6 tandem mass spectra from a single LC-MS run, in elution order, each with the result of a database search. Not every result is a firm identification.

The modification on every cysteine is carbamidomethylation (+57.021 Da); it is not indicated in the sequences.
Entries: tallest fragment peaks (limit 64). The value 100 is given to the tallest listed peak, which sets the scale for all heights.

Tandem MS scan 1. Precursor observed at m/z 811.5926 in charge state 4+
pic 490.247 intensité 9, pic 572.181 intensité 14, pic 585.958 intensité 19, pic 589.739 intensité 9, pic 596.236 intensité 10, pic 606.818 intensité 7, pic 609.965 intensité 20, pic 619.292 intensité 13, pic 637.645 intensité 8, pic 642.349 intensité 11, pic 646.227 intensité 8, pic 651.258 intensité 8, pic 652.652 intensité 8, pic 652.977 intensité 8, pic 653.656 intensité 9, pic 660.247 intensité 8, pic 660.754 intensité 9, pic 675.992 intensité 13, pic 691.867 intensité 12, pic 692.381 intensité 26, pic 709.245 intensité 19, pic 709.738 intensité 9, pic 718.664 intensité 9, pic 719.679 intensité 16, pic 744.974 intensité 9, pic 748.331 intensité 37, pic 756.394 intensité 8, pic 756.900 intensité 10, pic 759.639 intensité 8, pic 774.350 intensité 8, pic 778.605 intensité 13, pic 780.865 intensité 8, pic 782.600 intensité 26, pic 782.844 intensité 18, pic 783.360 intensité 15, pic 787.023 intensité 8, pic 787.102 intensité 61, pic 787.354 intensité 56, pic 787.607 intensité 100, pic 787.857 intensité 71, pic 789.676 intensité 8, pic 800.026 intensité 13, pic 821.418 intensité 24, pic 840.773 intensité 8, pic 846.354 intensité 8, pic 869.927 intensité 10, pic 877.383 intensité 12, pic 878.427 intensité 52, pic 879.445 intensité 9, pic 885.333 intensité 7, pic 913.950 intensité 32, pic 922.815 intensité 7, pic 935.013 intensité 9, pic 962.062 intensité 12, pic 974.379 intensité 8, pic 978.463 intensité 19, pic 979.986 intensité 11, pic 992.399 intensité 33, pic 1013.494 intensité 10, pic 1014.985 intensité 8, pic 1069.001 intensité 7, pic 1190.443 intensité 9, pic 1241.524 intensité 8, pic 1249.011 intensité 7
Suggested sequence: SGPVHISGQHLVAVEEDAES(ph)EDEEEEDVK
Confidence: fairly confident
Calculated monoisotopic mass: 3242.3776 Da
Matched intensity: 60%
Labelled peaks:
- parent-H3PO4 4+ 2nd isotope, 787.607
- parent-H3PO4 4+ 3rd isotope, 787.857
- parent-H3PO4 4+, 787.102
- parent-H3PO4 4+ isotope, 787.354
- b17 2+, 878.427
- y6, 748.331
- y8, 992.399
- b18 2+, 913.950
- b19 2+, 978.463
- b17 3+, 585.958
- y11 2+, 709.245
- y5, 619.292
- y7, 877.383
- b14 2+, 691.867
- b13 2+, 642.349
- b15 2+ isotope, 756.900
- b17-NH3 2+, 869.927
- y11-H3PO4 2+ isotope, 660.754
- y10-H3PO4, 1190.443
- y4, 490.247
- y11-H3PO4 2+, 660.247
- b19 3+, 652.652
- b22 3+, 789.676
- y8-H2O, 974.379
- b15 2+, 756.394
- y15-NH3 2+, 922.815
- b12 2+, 606.818

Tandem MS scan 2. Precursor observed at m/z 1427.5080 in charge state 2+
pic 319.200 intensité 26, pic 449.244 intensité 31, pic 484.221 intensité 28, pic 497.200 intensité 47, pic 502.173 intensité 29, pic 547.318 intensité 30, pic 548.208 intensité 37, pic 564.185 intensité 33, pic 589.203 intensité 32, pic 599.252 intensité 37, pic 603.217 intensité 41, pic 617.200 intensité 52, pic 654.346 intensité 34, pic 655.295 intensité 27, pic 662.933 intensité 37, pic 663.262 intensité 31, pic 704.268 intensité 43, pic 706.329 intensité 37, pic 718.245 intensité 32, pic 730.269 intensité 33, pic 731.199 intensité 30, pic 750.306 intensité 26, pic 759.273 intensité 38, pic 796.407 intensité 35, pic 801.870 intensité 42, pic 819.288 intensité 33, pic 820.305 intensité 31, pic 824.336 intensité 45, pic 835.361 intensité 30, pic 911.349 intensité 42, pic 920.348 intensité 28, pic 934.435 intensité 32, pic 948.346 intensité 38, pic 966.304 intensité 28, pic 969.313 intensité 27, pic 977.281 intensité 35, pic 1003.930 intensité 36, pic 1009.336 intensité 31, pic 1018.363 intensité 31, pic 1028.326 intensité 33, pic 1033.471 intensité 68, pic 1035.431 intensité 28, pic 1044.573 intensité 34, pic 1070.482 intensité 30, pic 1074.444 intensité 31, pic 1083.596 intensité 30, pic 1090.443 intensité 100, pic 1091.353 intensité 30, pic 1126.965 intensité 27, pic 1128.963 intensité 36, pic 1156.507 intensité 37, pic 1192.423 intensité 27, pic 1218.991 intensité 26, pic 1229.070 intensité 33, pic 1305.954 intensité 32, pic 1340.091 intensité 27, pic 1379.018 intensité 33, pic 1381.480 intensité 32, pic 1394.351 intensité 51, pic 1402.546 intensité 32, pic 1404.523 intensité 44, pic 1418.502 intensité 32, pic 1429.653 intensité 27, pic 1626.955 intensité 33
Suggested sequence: TEDTEQDEDEEMDVGT(ph)DEEEETAK
Confidence: leaning
Labelled peaks:
- y10-H3PO4, 1090.443
- b6, 704.268
- b8, 948.346
- y6, 706.329
- b7, 819.288
- y12, 1402.546
- parent-H2O 2+, 1418.502
- y17 2+, 1018.363
- y7, 835.361
- a8, 920.348
- b10, 1192.423
- y3, 319.200

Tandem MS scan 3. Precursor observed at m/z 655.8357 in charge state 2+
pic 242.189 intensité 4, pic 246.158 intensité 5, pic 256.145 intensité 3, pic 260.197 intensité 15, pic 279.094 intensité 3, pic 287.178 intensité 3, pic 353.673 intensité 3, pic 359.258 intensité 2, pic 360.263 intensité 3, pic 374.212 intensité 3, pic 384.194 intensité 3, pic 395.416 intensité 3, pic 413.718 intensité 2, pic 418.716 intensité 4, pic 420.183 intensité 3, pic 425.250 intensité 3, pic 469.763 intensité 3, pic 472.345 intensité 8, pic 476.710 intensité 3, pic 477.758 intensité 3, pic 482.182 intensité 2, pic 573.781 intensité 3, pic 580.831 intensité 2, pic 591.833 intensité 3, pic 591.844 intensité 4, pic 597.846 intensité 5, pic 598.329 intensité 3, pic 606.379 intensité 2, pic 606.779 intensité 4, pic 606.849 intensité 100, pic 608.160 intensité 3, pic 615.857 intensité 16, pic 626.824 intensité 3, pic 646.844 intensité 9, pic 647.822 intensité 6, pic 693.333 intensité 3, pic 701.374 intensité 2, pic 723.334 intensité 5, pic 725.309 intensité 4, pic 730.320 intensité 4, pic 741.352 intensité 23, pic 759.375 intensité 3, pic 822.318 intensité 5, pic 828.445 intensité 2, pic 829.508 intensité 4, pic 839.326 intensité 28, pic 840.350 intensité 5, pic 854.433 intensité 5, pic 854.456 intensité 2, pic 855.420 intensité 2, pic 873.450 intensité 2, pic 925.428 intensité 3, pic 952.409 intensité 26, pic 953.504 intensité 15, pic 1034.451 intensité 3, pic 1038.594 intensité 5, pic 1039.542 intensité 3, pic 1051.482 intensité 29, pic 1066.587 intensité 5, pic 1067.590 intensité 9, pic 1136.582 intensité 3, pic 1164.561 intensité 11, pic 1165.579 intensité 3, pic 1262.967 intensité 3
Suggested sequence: RASS(ph)LEDLVLK
Confidence: leaning
Alternative assignments: RAS(ph)SLEDLVLK (doubtful)
The fragments leave the site open.
Labelled peaks (first sequence):
- parent-H3PO4 2+, 606.849
- b9, 1051.482
- b7, 839.326
- b8, 952.409
- b7-H3PO4, 741.352
- y2, 260.197
- b9-H3PO4, 953.504
- b10, 1164.561
- parent-H2O 2+, 646.844
- y4, 472.345
- b7-NH3, 822.318
- b8-H3PO4, 854.433
- b10-H3PO4, 1066.587
- y7, 829.508
- b4-H3PO4, 384.194
- b10-H2O 2+, 573.781
- b8 2+, 476.710
- b9-NH3, 1034.451
- a3, 287.178
- y10-H2O, 1136.582
- b4, 482.182

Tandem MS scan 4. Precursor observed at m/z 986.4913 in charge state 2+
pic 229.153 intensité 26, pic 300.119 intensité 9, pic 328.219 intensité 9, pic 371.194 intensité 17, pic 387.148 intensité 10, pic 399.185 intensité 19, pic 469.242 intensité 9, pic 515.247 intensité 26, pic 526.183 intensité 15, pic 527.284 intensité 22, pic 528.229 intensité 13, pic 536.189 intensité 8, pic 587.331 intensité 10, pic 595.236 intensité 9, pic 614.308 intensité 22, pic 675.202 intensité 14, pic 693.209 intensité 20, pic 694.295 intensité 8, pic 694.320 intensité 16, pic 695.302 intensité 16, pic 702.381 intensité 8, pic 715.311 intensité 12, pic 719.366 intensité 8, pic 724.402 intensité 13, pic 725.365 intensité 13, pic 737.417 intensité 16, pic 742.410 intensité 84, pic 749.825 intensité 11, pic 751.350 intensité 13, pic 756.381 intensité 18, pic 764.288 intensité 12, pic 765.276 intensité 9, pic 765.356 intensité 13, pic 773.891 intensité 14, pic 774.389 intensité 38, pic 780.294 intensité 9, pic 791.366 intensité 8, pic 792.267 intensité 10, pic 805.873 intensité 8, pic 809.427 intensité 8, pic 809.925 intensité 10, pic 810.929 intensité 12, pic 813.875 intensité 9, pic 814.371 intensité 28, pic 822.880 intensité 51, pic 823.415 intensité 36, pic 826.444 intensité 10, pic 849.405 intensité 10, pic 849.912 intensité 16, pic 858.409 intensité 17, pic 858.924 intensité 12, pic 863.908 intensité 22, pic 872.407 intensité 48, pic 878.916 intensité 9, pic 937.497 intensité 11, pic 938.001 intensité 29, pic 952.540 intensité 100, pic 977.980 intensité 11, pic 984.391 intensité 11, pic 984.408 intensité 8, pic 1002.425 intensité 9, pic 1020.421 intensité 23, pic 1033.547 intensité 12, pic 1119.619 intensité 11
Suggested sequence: KSPSDVKPLPS(ph)PDTDVPL
Confidence: confident
Calculated monoisotopic mass: 1970.9602 Da
Matched intensity: 58%
Labelled peaks:
- b9, 952.540
- b7, 742.410
- b15 2+, 822.880
- b16 2+, 872.407
- b16-H3PO4 2+, 823.415
- b15-NH3 2+, 814.371
- y2, 229.153
- b5, 515.247
- y9, 1020.421
- b6, 614.308
- b16-NH3 2+, 863.908
- int(PS(ph)PDTD), 693.209
- int(PSDV), 399.185
- y7, 756.381
- b15-H3PO4 2+, 773.891
- b7-NH3, 725.365
- b14 2+, 765.356
- b7-H2O, 724.402
- int(PDTDV), 528.229
- parent-H3PO4 2+, 937.497
- parent-NH3 2+, 977.980
- int(SPSD), 387.148
- y16 2+, 878.916
- int(PSD), 300.119
- y9-H2O, 1002.425
- b15-H2O 2+, 813.875
- y3, 328.219

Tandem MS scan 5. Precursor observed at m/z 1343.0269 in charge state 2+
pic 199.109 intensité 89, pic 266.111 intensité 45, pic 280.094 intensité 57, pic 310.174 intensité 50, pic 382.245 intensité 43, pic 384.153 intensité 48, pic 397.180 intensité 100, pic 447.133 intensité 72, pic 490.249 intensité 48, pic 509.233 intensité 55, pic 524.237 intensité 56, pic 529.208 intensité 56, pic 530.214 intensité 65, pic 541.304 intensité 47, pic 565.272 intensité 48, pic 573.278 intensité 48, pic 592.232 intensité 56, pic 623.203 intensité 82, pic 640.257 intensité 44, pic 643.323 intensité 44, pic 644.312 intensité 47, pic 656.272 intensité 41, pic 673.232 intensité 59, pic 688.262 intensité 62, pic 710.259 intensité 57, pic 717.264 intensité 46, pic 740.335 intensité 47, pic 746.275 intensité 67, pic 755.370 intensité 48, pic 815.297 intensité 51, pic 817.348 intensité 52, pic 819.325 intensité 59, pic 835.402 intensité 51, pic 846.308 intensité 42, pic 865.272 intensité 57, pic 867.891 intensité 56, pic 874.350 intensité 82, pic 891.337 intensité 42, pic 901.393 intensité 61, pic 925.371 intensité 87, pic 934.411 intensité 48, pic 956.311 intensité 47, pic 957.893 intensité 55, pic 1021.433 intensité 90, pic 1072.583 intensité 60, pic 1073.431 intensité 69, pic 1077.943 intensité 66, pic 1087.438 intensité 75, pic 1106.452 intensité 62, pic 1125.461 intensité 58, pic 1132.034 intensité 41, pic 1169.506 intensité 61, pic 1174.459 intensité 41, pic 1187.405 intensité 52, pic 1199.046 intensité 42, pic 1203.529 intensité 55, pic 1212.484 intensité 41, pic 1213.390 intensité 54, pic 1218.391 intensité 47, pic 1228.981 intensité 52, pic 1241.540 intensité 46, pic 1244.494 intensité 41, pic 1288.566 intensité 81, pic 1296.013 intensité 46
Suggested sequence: LDWPEDSEDSLSSGGSDSDES(ph)VYK selected as M+1
Confidence: doubtful
Alternative assignments: LDWPEDSEDSLSSGGSDS(ph)DESVYK selected as M+1 (doubtful); LDWPEDSEDSLSSGGS(ph)DSDESVYK selected as M+1 (doubtful)
The fragments leave the site open.
Labelled peaks (first sequence):
- b3-H2O, 397.180
- b9, 1087.438
- y5-NH3, 688.262
- y11-H3PO4, 1125.461
- y2, 310.174
- b10, 1174.459
- y12-H3PO4, 1212.484

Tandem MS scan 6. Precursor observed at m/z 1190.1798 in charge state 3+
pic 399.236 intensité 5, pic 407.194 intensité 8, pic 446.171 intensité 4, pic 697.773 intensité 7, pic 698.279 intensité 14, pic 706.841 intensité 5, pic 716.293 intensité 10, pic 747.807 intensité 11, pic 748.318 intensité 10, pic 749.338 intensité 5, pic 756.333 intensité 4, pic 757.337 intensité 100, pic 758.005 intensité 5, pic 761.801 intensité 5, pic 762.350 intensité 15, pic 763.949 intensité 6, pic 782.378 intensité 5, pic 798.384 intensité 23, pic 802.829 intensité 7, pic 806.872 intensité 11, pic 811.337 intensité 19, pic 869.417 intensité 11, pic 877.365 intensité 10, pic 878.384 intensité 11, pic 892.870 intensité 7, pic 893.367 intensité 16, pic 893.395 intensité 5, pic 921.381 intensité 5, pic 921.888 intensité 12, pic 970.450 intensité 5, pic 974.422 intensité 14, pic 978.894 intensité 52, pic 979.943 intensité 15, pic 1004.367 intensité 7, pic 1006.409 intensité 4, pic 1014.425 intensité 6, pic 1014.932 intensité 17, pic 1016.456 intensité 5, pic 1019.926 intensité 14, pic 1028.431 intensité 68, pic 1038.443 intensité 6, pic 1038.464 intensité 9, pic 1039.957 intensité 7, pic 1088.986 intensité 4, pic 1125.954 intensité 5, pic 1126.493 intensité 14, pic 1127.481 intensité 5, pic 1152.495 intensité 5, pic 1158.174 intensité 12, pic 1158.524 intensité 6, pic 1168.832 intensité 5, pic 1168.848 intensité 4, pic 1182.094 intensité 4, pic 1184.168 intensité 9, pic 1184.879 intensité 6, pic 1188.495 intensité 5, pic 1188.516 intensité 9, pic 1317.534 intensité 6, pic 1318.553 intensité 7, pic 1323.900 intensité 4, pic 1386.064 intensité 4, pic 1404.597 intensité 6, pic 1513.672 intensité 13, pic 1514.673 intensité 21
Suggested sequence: LERS(ph)PVDESGDEVQYGDVPVEN(deam)GM(ox)APFFEMK
Confidence: fairly confident
Calculated monoisotopic mass: 3567.5099 Da
Matched intensity: 65%
Labelled peaks:
- y13 2+, 757.337
- b18 2+, 1028.431
- b17 2+, 978.894
- y6, 798.384
- y13 isotope, 1514.673
- b14 2+, 811.337
- b6, 762.350
- y17 2+, 974.422
- b20 2+, 1126.493
- b18-NH3 2+, 1019.926
- y13, 1513.672
- y14 2+, 806.872
- y7, 869.417
- b7, 877.365
- parent-H2O 3+, 1184.168
- y10, 1188.516
- y18 2+, 1038.464
- y3, 407.194
- b15 2+, 892.870
- b12 2+, 697.773
- b14-NH3 2+, 802.829
- y11, 1317.534
- b16 2+, 921.381
- y20 2+, 1152.495
- b3, 399.236
- y8, 1016.456
- b25 2+, 1386.064
- b8, 1006.409
- parent-CH4SO 3+, 1168.848

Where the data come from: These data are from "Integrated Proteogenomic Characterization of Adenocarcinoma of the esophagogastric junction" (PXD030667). The material is from Homo sapiens. Proteogenomic study of adenocarcinoma of the esophagogastric junction (AEG), profiling the proteome and phosphoproteome of tumor tissues and paired normal adjacent tissues from 103 untreated patients. Tumor versus normal differences and proteomic subtypes of tumors were examined. Digestion: trypsin. What were the spectra measured on? autoflex.